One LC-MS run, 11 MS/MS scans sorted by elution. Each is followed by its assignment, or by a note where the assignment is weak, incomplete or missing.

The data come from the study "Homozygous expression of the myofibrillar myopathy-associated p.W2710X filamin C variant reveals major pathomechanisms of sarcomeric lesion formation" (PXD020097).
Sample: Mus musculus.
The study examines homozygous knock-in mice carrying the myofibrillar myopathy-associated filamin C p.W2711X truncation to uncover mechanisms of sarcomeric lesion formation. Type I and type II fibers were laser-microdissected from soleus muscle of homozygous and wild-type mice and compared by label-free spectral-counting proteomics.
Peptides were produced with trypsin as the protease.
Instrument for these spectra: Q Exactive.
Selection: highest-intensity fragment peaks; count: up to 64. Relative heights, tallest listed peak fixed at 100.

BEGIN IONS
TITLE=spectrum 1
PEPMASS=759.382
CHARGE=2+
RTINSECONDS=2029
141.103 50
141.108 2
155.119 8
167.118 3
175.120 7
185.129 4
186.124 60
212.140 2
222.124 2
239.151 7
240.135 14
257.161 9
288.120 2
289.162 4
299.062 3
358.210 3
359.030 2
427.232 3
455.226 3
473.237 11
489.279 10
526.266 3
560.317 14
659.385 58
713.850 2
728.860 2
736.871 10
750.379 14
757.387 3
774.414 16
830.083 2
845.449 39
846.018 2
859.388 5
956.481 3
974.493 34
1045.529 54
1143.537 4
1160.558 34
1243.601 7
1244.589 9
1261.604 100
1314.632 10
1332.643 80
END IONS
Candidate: (cam)-KATDAEADVASLNR
Confidence: 90%
Lower-ranked matches: n/a
Chemical formula: C61H104N20O25 | Share of listed intensity explained: 86% | Bonds covered: 12 of 13 | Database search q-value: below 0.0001
Peaks accounted for: 175.120 y1, 289.162 y2, 489.279 y4, 560.317 y5, 659.385 y6, 774.414 y7, 845.449 y8, 974.493 y9, 1045.529 y10, 1160.558 y11, 1261.604 y12, 1332.643 y13, 186.124 b1, 257.161 b2, 358.210 b3, 473.237 b4, 859.388 b8, 757.387 y7-NH3, 956.481 y9-H2O, 1143.537 y11-NH3, 1243.601 y12-H2O, 1244.589 y12-NH3, 1314.632 y13-H2O, 239.151 b2-H2O, 240.135 b2-NH3, 455.226 b4-H2O, 526.266 b5-H2O, 750.379 p-H2O(2+), 288.120 internal ATD

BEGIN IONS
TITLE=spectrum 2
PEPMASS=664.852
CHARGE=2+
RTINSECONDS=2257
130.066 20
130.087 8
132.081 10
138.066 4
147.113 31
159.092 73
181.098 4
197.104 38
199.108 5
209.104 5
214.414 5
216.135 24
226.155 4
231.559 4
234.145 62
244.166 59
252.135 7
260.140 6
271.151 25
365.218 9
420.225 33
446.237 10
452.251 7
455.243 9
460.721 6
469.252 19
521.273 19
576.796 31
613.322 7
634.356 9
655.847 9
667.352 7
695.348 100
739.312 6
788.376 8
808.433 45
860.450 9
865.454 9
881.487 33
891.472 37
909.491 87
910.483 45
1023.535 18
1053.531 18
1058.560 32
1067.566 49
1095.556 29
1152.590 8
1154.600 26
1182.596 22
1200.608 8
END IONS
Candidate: (cam)-GRPTPEITWSK
Confidence: 65%
Lower-ranked matches: something unlisted, 35%
Peaks accounted for: 147.113 y1, 234.145 y2, 420.225 y3, 521.273 y4, 634.356 y5, 860.450 y7, 1058.560 y9, 271.151 b2, 469.252 b4, 695.348 b6, 808.433 b7, 455.243 b8(2+), 1095.556 b9, 1182.596 b10, 130.087 y1-NH3, 216.135 y2-H2O, 891.472 b8-H2O, 446.237 b8-H2O(2+), 667.352 a6, 1067.566 a9, 1154.600 a10, 655.847 p-H2O(2+), 181.098 internal PT-H2O, 199.108 internal PT, 159.092 W immonium

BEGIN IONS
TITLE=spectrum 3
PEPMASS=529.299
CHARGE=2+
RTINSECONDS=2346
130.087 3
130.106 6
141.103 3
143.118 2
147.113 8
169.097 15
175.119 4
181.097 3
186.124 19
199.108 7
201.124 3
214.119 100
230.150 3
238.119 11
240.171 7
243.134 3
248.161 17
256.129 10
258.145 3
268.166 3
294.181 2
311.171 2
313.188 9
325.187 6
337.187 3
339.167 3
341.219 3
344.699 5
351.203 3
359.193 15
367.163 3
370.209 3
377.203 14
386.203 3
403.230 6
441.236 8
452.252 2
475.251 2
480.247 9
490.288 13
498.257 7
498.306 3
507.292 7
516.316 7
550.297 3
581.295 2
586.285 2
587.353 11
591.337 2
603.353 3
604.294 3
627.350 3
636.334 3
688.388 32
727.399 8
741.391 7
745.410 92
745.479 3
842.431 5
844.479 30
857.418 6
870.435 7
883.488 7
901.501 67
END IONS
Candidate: (cam)-VGVGPTIETK
Confidence: 85%
Lower-ranked matches: something unlisted, 15%
Chemical formula: C46H80N12O16 | Share of listed intensity explained: 74% | Bonds covered: 9 of 9 | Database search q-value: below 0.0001
Peaks accounted for: 147.113 y1, 248.161 y2, 377.203 y3, 490.288 y4, 591.337 y5, 688.388 y6, 344.699 y6(2+), 745.410 y7, 844.479 y8, 901.501 y9, 214.119 b2, 313.188 b3, 370.209 b4, 130.087 y1-NH3, 230.150 y2-H2O, 359.193 y3-H2O, 727.399 y7-H2O, 883.488 y9-H2O, 550.297 b6-H2O, 186.124 a2, 181.097 internal PT-H2O, 199.108 internal PT, 238.119 internal GPT-H2O, 243.134 internal IE, 256.129 internal GPT, 311.171 internal GVGP, 441.236 internal PTIE

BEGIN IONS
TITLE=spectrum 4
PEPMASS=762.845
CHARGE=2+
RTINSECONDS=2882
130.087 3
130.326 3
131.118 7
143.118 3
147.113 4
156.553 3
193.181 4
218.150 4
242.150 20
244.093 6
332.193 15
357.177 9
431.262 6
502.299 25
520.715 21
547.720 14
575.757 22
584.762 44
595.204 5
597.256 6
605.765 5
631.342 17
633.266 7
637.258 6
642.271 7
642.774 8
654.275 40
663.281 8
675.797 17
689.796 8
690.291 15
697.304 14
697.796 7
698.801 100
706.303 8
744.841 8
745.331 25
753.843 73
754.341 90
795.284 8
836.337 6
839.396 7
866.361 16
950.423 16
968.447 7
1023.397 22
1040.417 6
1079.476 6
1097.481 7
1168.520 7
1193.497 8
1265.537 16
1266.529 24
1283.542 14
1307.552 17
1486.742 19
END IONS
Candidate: LQDAEEAVEAVNAK with a calcium ion in place of two protons (+37.947 Da); the site is not settled
Confidence: 90%
Lower-ranked matches: n/a
Peaks accounted for: 147.113 y1, 218.150 y2, 332.193 y3, 431.262 y4, 502.299 y5, 631.342 y6, 1097.481 y10, 1168.520 y11, 584.762 y11(2+), 1283.542 y12, 642.271 y12(2+), 706.303 y13(2+), 242.150 b2, 357.177 b3, 795.284 b7, 1023.397 b9, 1193.497 b11, 1307.552 b12, 130.087 y1-NH3, 950.423 y9-H2O, 1079.476 y10-H2O, 575.757 y11-H2O(2+), 1265.537 y12-H2O, 1266.529 y12-NH3, 633.266 y12-H2O(2+), 697.304 y13-H2O(2+), 697.796 y13-NH3(2+), 753.843 p-H2O(2+), 754.341 p-NH3(2+), 244.093 internal QD, 642.774 y12(2+) 13C

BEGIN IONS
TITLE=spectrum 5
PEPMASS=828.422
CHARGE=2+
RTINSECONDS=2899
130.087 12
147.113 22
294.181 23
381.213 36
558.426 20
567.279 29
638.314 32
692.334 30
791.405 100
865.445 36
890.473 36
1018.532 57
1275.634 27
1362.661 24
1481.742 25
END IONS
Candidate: (cam)-YRDTVVVQAGESFK
Confidence: 70%
Lower-ranked matches: something unlisted, 30%
Peaks accounted for: 147.113 y1, 294.181 y2, 381.213 y3, 567.279 y5, 638.314 y6, 865.445 y8, 692.334 b5, 791.405 b6, 890.473 b7, 1018.532 b8, 1275.634 b11, 1362.661 b12, 130.087 y1-NH3

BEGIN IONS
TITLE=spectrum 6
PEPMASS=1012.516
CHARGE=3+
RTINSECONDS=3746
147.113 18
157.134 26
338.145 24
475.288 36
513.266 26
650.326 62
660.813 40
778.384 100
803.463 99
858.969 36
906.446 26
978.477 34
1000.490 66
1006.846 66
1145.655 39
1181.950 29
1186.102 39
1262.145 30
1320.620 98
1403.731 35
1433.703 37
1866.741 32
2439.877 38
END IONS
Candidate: ALQEAHQQALDDLQAEEDKVNTLTK(fo)AK
Confidence: 40%
Lower-ranked matches: something unlisted, 60%
Peaks accounted for: 147.113 y1, 475.288 y4, 803.463 y7, 1145.655 y10, 1403.731 y12, 1262.145 y22(2+), 513.266 b5, 650.326 b6, 778.384 b7, 906.446 b8, 1320.620 b12, 660.813 b12(2+), 1433.703 b13, 157.134 a2, 1006.846 p-NH3(3+), 338.145 internal EAH

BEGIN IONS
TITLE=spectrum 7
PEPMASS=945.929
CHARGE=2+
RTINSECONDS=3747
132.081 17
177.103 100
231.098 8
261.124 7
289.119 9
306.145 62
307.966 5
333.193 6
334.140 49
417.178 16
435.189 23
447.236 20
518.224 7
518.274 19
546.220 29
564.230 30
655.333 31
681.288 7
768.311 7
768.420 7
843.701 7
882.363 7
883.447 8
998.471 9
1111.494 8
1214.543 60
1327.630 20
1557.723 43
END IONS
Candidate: (cam)-FETEISEDDIHANWK
Confidence: 65%
Lower-ranked matches: FE(cam)TEISEDDIHANWK, 10%; something unlisted, 25%
Peaks accounted for, assuming the first: 333.193 y2, 447.236 y3, 518.274 y4, 655.333 y5, 768.420 y6, 883.447 y7, 998.471 y8, 1214.543 y10, 1327.630 y11, 1557.723 y13, 334.140 b2, 435.189 b3, 564.230 b4, 417.178 b3-H2O, 546.220 b4-H2O, 177.103 a1, 306.145 a2, 231.098 internal ET

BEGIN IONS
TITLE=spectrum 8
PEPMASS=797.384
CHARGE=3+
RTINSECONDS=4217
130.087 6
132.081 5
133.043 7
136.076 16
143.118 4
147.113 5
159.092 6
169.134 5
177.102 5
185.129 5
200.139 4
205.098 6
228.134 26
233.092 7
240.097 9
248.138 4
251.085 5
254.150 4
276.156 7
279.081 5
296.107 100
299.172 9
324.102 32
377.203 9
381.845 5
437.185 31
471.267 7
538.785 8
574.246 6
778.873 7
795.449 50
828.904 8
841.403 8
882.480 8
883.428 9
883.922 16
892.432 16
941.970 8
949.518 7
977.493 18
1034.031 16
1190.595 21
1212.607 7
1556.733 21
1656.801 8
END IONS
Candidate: C(cam)YLAVQVSEEFDKETTLTEK
Confidence: 90%
Lower-ranked matches: n/a
Chemical formula: C104H164N24O38S | Share of listed intensity explained: 65% | Bonds covered: 9 of 19 | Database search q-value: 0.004
Peaks accounted for: 147.113 y1, 276.156 y2, 377.203 y3, 949.518 y8, 1556.733 y13, 778.873 y13(2+), 892.432 y15(2+), 941.970 y16(2+), 977.493 y17(2+), 1034.031 y18(2+), 324.102 b2, 437.185 b3, 130.087 y1-NH3, 883.428 y15-H2O(2+), 883.922 y15-NH3(2+), 133.043 a1, 296.107 a2, 185.129 internal LA, 200.139 internal VQ-CO, 228.134 internal VQ, 299.172 internal AVQ, 136.076 Y immonium

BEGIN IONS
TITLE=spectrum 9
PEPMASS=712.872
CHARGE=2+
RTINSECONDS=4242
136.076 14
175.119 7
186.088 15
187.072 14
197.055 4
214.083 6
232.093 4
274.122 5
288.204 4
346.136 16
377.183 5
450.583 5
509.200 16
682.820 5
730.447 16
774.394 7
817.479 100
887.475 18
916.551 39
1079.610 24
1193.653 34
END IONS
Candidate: (cam)-SSNYVSSLEILR
Confidence: 70%
Lower-ranked matches: something unlisted, 30%
Peaks accounted for: 175.119 y1, 288.204 y2, 730.447 y6, 817.479 y7, 916.551 y8, 1079.610 y9, 1193.653 y10, 232.093 b2, 346.136 b3, 509.200 b4, 214.083 b2-H2O, 377.183 internal NYV, 136.076 Y immonium

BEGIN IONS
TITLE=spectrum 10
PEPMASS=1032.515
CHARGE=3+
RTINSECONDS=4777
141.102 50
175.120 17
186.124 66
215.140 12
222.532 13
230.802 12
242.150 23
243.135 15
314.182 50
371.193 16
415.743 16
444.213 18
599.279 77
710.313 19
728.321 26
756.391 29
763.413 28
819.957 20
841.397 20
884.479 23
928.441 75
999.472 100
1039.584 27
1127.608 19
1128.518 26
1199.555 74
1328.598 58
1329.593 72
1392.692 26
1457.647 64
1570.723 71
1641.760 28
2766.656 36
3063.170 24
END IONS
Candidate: (cam)-KQLEAEKLELQSALEEAEASLEHEEGK
Confidence: 90%
Lower-ranked matches: n/a
Chemical formula: C131H215N35O51 | Share of listed intensity explained: 79% | Bonds covered: 14 of 26 | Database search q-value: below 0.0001
Peaks accounted for: 599.279 y5, 728.321 y6, 928.441 y8, 999.472 y9, 1128.518 y10, 1199.555 y11, 1328.598 y12, 1457.647 y13, 1570.723 y14, 1641.760 y15, 186.124 b1, 314.182 b2, 756.391 b6, 884.479 b7, 763.413 b13(2+), 819.957 b14(2+), 444.213 y4-H2O, 710.313 y6-H2O, 215.140 internal LE-CO, 242.150 internal QL, 243.135 internal LE, 371.193 internal QLE, 1329.593 y12 13C

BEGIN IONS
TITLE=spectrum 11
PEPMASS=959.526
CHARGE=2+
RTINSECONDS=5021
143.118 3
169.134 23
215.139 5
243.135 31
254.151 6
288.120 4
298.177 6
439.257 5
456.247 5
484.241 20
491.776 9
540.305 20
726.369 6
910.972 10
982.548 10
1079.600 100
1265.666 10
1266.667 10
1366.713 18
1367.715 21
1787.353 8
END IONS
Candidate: LEIPVTGEPPPK(fo)AIWSR
Confidence: 35%
Lower-ranked matches: something unlisted, 65%
Peaks accounted for: 982.548 y8, 491.776 y8(2+), 1079.600 y9, 540.305 y9(2+), 1265.666 y11, 1366.713 y12, 243.135 b2, 215.139 a2, 254.151 internal PK(fo), 288.120 internal TGE, 298.177 internal PVT, 439.257 internal EIPV, 484.241 internal PVTGE, 1266.667 y11 13C, 1367.715 y12 13C